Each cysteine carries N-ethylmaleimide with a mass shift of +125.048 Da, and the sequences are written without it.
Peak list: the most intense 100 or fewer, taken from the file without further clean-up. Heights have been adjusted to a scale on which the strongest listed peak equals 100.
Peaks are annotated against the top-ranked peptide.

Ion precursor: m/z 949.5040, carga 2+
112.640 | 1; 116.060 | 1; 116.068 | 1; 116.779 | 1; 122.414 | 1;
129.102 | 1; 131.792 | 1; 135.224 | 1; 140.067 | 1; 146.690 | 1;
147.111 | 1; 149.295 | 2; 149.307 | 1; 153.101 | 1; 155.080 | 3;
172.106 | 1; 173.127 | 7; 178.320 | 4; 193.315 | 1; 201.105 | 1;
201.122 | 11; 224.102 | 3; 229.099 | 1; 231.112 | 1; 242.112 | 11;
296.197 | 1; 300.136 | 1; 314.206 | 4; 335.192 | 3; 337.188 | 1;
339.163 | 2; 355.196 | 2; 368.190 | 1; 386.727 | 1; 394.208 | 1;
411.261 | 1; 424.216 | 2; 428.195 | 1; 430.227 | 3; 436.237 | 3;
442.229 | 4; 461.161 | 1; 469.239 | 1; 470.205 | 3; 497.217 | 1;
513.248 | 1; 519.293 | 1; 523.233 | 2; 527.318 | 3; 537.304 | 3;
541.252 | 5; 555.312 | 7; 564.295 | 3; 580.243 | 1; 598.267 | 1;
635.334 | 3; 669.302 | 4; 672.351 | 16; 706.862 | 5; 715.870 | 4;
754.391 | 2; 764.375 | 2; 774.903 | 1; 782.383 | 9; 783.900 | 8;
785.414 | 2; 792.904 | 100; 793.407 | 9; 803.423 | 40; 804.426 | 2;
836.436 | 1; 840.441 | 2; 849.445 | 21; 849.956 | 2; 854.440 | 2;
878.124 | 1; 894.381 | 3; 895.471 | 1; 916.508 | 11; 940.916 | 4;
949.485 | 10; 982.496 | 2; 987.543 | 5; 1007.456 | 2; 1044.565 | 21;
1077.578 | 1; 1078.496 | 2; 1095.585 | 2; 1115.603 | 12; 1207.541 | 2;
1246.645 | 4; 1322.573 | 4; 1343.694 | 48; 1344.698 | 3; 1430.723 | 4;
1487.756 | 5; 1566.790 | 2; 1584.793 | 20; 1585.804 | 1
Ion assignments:
  129.102 y1-H2O
  147.111 y1
  155.080 internal PG
  173.127 a2
  201.105 internal PM-CO
  201.122 b2
  224.102 internal PGS-H2O
  229.099 internal PM
  242.112 internal PGS
  296.197 b3-H2O
  300.136 internal PMA
  314.206 b3
  335.192 y3
  339.163 internal PGSP
  355.196 internal LPGS
  368.190 internal PAAQ
  411.261 b4
  428.195 internal PMAGA
  436.237 y4
  469.239 internal PAAQT
  470.205 internal PGSPM
  527.318 a6
  537.304 b6-H2O
  555.312 b6
  564.295 y5
  635.334 y6
  672.351 y14++
  706.862 y15-H2O++
  715.870 y15++
  783.900 y17-H2O++
  785.414 y8-H2O
  792.904 y17++
  793.407 y17++ 13C
  803.423 y8
  804.426 y8 13C
  836.436 b9-H2O
  840.441 y18-H2O++
  849.445 y18++
  854.440 b9
  916.508 y9
  982.496 b11
  987.543 y10
  1044.565 y11
  1077.578 b12-H2O
  1095.585 b12
  1115.603 y12
  1246.645 y13
  1343.694 y14
  1344.698 y14 13C
  1430.723 y15
  1487.756 y16
  1566.790 y17-H2O
  1584.793 y17
  1585.804 y17 13C
Proposed peptide: SLLPGSPMAGALPAAQTSTK (prob. 99%)
Mods: none
Monoisotopic mass: 1896.9979 Da
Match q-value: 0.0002
Measured neutral mass: 1896.993 Da
Looks chimeric with: QFDSVDEAISDDFPDAK (2+), giving y4 430.227, y8 894.381, y10 1078.496, y11 1207.541, y12 1322.573

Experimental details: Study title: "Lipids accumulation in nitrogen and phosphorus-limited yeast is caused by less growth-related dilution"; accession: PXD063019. The study's record names Yarrowia lipolytica and Rhodotorula toruloides. Recorded for this sample: strain: IFO0880; material: cells; method: label-free data-dependent acquisition, Orbitrap Fusion Lumos. Proteins were subjected to digestion with trypsin. Fragmentation = HCD.